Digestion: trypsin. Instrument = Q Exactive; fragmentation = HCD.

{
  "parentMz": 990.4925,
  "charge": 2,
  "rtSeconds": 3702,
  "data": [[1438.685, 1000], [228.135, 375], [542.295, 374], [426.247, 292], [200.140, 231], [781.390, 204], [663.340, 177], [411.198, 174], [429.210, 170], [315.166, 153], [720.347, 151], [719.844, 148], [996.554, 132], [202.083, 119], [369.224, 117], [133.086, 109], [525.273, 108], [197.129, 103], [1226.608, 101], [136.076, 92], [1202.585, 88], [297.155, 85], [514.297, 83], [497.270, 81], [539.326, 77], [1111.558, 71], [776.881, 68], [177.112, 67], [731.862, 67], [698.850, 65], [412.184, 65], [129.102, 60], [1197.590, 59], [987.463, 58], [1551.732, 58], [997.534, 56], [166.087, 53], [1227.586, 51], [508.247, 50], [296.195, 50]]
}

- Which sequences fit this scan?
  NLSNLPDDDGSAELLGPPR
Posterior probability: 99%

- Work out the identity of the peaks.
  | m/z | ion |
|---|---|
| 1438.685 | y14 |
| 228.135 | b2 |
| 542.295 | b5 |
| 426.247 | y4 |
| 200.140 | a2 |
| 411.198 | b4-H2O |
| 429.210 | b4 |
| 315.166 | b3 |
| 720.347 | y14++ M+1 |
| 719.844 | y14++ |
| 996.554 | y10 |
| 202.083 | int(SN) |
| 369.224 | y3 |
| 525.273 | b5-NH3 |
| 1226.608 | y12 |
| 297.155 | b3-H2O |
| 514.297 | a5 |
| 539.326 | y5 |
| 412.184 | b4-NH3 |

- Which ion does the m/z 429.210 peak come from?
  m/z: 429.210 | Ion: b4 | Description: the first 4 residues (NLSN), charge 1+

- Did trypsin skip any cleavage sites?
  Missed sites: 0.

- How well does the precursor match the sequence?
  Error in ppm: +5.5 (calculated m/z 990.4871).